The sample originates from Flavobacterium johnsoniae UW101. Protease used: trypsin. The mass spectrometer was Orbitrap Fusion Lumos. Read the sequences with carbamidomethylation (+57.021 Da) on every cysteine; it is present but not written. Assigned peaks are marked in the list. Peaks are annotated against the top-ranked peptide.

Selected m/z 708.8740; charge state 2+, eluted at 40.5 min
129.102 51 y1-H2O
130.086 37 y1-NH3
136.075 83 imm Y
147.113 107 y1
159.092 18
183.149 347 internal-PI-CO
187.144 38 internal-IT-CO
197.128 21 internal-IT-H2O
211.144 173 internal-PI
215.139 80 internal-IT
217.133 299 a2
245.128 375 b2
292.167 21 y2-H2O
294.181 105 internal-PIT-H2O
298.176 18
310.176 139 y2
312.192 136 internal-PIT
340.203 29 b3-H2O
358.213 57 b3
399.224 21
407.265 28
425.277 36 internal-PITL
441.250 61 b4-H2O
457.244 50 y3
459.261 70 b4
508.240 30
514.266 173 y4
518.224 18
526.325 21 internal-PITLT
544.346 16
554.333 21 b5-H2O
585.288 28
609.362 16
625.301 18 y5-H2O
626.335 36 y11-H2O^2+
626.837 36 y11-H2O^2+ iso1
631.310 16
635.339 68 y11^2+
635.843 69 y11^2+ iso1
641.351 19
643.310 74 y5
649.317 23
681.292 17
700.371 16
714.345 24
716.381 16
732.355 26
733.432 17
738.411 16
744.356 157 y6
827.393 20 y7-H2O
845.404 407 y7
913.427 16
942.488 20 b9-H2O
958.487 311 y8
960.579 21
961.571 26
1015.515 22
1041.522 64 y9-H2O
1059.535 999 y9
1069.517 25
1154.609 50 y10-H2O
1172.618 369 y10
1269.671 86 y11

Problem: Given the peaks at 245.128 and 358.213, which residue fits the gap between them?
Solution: Spacing 113.085 -> leucine or isoleucine (L/I), residue mass 113.084.

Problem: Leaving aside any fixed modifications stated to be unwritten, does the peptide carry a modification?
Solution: No modification to report.

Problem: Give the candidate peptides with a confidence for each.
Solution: FPITLTTEGFYK 99%

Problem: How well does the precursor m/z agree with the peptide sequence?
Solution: Taking 708.8741 as the calculated m/z, the error equals -0.2 ppm.

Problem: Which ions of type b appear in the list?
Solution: b2, b3 and b4.

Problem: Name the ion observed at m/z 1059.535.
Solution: It is y9 at m/z 1059.535: the last 9 residues (TLTTEGFYK), charge 1+.